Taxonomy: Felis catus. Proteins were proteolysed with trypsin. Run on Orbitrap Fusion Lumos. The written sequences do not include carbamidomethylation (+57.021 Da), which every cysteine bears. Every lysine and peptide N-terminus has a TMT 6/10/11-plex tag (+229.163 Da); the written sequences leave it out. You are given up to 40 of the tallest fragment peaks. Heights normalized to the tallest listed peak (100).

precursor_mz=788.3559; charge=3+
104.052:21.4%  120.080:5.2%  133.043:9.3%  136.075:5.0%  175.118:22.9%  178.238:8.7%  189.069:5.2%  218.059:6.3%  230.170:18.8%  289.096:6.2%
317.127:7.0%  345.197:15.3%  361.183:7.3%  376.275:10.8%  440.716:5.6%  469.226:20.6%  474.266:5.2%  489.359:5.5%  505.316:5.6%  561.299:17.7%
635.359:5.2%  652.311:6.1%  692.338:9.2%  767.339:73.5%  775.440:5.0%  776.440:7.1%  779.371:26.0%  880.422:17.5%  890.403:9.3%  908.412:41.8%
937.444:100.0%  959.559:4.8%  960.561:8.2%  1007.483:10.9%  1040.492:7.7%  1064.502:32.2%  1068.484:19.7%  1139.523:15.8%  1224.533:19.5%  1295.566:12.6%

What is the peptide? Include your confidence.
N(deam)GSYDIGMACGVESMSLADR (0.99)

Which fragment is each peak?
- y1, 175.118
- y3, 361.183
- y4, 474.266
- y5, 561.299
- y6, 692.338
- y7, 779.371
- y8, 908.412
- y9, 1007.483
- y10, 1064.502
- y11, 1224.533
- y12, 1295.566
- b1, 345.197
- b4, 652.311
- b5, 767.339
- b6, 880.422
- b7, 937.444
- b8, 1068.484
- b9, 1139.523
- y8-H2O, 890.403
- a8, 1040.492
- internal-GM, 189.069
- internal-CG, 218.059
- internal-ACG, 289.096
- internal-CGV, 317.127
- M immonium, 104.052
- C(cam) immonium, 133.043
- Y immonium, 136.075
- intact tag, 230.170

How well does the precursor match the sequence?
We calculate m/z 788.3554, so the error is +0.7 ppm.